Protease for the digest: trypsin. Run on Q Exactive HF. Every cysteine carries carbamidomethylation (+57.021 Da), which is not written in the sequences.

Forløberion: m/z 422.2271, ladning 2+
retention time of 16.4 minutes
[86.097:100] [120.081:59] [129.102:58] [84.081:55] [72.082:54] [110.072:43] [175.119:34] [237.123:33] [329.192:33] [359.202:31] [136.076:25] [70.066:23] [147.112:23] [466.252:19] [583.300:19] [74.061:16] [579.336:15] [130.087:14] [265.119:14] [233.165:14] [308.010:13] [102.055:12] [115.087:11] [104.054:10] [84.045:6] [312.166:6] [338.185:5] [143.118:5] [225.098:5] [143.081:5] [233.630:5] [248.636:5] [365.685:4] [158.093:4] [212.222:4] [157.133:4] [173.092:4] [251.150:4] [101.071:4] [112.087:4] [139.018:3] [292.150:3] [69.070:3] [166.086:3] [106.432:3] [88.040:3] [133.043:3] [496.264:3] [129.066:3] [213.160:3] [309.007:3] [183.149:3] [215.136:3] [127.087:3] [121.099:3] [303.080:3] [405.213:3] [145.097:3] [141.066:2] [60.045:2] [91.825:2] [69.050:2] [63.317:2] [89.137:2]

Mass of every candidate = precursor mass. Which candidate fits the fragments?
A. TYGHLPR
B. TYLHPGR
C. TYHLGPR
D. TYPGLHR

B (TYLHPGR).

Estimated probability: 90%
Annotation:
  70.066 Imm-P
  74.061 a1
  86.097 Imm-L/I
  110.072 Imm-H
  112.087 Imm-R-NH3
  136.076 Imm-Y
  158.093 y1-NH3
  175.119 y1
  233.630 y4 2+
  237.123 a2
  251.150 internal LH
  265.119 b2
  312.166 y3-NH3
  329.192 y3
  466.252 y4
  579.336 y5